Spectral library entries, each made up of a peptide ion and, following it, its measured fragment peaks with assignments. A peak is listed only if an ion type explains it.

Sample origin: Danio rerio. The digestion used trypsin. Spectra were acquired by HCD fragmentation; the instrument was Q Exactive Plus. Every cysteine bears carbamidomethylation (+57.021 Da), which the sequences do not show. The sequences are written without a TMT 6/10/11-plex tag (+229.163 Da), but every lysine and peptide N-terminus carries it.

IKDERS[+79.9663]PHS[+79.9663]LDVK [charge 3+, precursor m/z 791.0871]
230.169	258	cleaved tag
376.274	101	y_1+
408.272	64	b_3++
475.342	206	y_2+
550.842	45	b_5++
585.354	245	b_6-H3PO4++
590.367	52	y_3+
702.410	45	b_8-H3PO4++
703.454	67	y_4+
729.869	70	y_10-H3PO4++
742.877	45	b_8-NH3++
751.396	61	b_8++
758.422	999	precursor-H3PO4+++
772.473	95	y_5-H3PO4+
815.535	313	b_3+
1006.585	124	y_7-H3PO4+
Posterior probability: 99%

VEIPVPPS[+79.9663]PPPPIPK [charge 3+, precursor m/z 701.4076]
167.116	43	internal PP-CO
195.111	55	internal PP
230.168	135	cleaved tag
329.235	45	b_1+
362.108	109	internal PPS[+79.9663]
376.272	142	y_1+
390.759	249	y_5++
405.246	48	internal PPPI
439.285	153	y_6++
458.277	173	b_2+
473.324	651	y_2+
487.811	170	y_7++
522.321	45	y_8-H3PO4++
543.365	40	a_3+
571.360	446	b_3+
586.406	46	y_3+
619.373	44	y_10-H3PO4++
668.359	135	y_10++
668.412	154	b_4+
683.459	191	y_4+
739.486	136	a_5+
767.479	999	b_5+
780.511	536	y_5+
877.563	292	y_6+
974.612	67	y_7+
1030.605	77	b_8-H3PO4+
Posterior probability: 99%

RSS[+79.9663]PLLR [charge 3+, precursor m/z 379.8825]
112.087	60	imm(R-NH3)
158.092	53	y_1-NH3+
175.118	307	y_1+
183.148	60	internal PL-CO
193.639	217	b_1++
211.143	51	internal PL
237.154	137	b_2++
249.673	81	y_4++
271.176	68	y_2-NH3+
271.665	999	b_3-H3PO4++
288.202	234	y_2+
320.653	49	b_3++
347.223	666	precursor-H3PO4+++
376.733	45	b_5-H3PO4++
401.286	211	y_3+
481.312	48	y_4-NH3+
498.338	593	y_4+
567.358	46	y_5-H3PO4+
Posterior probability: 98%